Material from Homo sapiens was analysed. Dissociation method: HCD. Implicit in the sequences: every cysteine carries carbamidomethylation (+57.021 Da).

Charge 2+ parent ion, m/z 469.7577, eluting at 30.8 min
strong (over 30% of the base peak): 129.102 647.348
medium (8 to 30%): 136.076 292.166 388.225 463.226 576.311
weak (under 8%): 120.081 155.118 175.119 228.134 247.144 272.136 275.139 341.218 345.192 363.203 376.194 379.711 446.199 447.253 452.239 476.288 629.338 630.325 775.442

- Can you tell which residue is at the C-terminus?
  Arginine (R)

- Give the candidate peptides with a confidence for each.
  YKAISSNR
Estimated probability: 0.99

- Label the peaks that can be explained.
  175.12 y_1
376.19 y_3
463.23 y_4
576.31 y_5
647.35 y_6
775.44 y_7
388.23 y_7^2+
292.17 b_2
363.20 b_3
476.29 b_4
272.14 y_2-NH3
446.20 y_4-NH3
629.34 y_6-H2O
630.33 y_6-NH3
379.71 y_7-NH3^2+
275.14 b_2-NH3
345.19 b_3-H2O
136.08 imm(Y)

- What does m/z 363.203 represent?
  m/z 363.203 is due to b_3, that is, the first 3 residues (YKA), charge 1+.

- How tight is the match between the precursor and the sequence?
  The theoretical value, m/z 469.7563, yields a relative error of +2.9 ppm.